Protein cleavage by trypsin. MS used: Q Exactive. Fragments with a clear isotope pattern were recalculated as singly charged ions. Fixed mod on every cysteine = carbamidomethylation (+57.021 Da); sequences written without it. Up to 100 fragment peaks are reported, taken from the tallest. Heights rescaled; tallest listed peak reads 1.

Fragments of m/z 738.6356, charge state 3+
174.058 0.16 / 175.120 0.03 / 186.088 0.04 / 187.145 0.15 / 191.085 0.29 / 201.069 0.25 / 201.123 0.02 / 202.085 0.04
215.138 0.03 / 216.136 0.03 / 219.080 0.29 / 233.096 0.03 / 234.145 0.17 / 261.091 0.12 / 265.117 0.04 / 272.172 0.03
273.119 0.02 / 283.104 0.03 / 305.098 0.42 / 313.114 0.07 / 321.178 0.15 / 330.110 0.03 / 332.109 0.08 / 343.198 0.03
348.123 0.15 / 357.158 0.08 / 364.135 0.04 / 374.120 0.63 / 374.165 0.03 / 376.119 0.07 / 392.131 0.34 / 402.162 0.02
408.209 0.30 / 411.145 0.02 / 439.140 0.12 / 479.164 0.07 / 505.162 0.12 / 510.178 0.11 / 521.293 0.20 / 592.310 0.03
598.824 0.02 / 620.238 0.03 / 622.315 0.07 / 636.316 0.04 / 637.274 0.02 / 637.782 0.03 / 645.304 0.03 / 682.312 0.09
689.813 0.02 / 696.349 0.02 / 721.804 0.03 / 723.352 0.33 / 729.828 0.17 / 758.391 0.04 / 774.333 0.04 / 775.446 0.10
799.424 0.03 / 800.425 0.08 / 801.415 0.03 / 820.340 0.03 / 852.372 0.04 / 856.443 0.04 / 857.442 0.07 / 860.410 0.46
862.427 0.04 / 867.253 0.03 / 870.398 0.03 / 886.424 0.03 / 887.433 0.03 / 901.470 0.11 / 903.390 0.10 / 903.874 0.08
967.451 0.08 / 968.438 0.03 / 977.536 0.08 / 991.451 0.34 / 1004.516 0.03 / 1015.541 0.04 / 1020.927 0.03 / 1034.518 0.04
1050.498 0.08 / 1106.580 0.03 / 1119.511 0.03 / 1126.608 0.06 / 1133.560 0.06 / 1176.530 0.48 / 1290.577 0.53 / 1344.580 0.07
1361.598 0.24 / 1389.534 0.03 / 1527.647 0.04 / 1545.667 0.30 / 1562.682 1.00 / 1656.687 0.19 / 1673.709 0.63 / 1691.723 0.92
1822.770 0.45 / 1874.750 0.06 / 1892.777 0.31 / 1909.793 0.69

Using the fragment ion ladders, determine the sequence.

Precursor m/z = 738.6356, charge = 3+, neutral mass = 2212.885 Da.

y ladder, starting at 19.018 for water plus a proton, read from the C-terminus:
y2 234.145: +215.127 = a gap that fits K + S (order open)
y3 321.178: +87.033 = S
y4 408.209: +87.031 = S
y5 521.293: +113.084 = L/I
y6 636.316: +115.023 = D
y7 723.352: +87.036 = S
y8 860.410: +137.058 = H
y9 991.451: +131.041 = M
y10 1119.511: +128.060 = Q
y11 1176.530: +57.019 = G
y12 1290.577: +114.047 = N
y ion 1562.682: +272.105 = an open gap
y ion 1691.723: +129.041 = E
y ion 1822.770: +131.047 = M
y ion 1909.793: +87.023 = S
Remainder from the last y ion to MH+: 304.10 = an open gap

Start at 1.007 (a proton) and follow the b series from the N-terminus:
b1 174.058: +173.051 = M with the terminal +42.01
b2 305.098: +131.040 = M
b3 392.131: +87.033 = S

These singly charged ions give only part of the sequence: [Acetyl]-MMSME(272.105 Da)NGQMHSDLSS(215.127 Da). I and L are not distinguished.

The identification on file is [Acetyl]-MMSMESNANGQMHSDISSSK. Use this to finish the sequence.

272.105 Da is SNA, whose residues add up to 272.112.
215.127 Da is SK, whose residues add up to 215.127.
Total: 2212.886 Da calculated, 2212.885 Da from the precursor.

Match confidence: 99%
Peak annotations:
- b(1), 174.06
- internal-NA, 186.09
- internal-MS-CO, 191.09
- internal-MS-H2O, 201.07
- internal-IS, 201.12
- y(2)-H2O, 216.14
- internal-MS, 219.08
- internal-ME-CO, 233.10
- y(2), 234.15
- internal-ME, 261.09
- internal-SNA, 273.12
- b(2), 305.10
- y(3), 321.18
- internal-SME-H2O, 330.11
- internal-SME, 348.12
- a(3), 364.14
- b(3)-H2O, 374.12
- b(3), 392.13
- internal-ESNA, 402.16
- y(4), 408.21
- internal-MSME, 479.16
- b(4)-H2O, 505.16
- y(5), 521.29
- y(6), 636.32
- y(12)-NH3²⁺, 637.27
- y(12)-NH3²⁺+i, 637.78
- y(7), 723.35
- y(8), 860.41
- y(9), 991.45
- y(19)²⁺, 1020.93
- y(10), 1119.51
- y(11), 1176.53
- y(12), 1290.58
- y(13)-NH3, 1344.58
- y(15)-NH3, 1545.67
- y(15), 1562.68
- y(16)-H2O, 1673.71
- y(16), 1691.72
- y(17), 1822.77
- y(18)-NH3, 1892.78
- y(18), 1909.79